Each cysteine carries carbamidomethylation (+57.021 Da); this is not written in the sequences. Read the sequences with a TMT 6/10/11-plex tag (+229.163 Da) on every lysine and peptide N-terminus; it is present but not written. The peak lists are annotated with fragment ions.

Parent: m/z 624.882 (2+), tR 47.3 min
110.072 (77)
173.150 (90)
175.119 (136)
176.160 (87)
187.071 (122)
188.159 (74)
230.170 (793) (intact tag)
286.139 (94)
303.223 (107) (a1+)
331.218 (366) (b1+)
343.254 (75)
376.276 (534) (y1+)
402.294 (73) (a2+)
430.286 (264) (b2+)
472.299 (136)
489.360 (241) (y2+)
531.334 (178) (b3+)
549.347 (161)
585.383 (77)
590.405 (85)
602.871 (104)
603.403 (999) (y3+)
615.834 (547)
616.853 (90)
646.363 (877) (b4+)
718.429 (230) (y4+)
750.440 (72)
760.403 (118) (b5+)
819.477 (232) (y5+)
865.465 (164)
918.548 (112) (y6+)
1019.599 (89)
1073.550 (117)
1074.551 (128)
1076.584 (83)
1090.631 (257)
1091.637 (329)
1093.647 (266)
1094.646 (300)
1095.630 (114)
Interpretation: TVTN(+0.98)NLK 99%
Elemental formula: C49[13C]8H99N11[15N]2O17 | Calculated monoisotopic mass: 1247.7491 Da | Explained intensity: 57% | Bond coverage: 6 of 6 | From protein: Tropomyosin alpha-1 chain (Tpm1, P58771)

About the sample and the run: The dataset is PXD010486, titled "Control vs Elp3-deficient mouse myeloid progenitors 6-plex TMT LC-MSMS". The sample analysed here came from Mus musculus. The sample: material: bone marrow myeloid progenitor cells (Lineage- Sca1- Kit+); genotypes mixed: control (Elp3 floxed) and Elp3-deficient (Elp3 floxed vav-iCre), 3 each. The peptides result from digestion with trypsin. Tandem mass spectra were obtained on Q Exactive.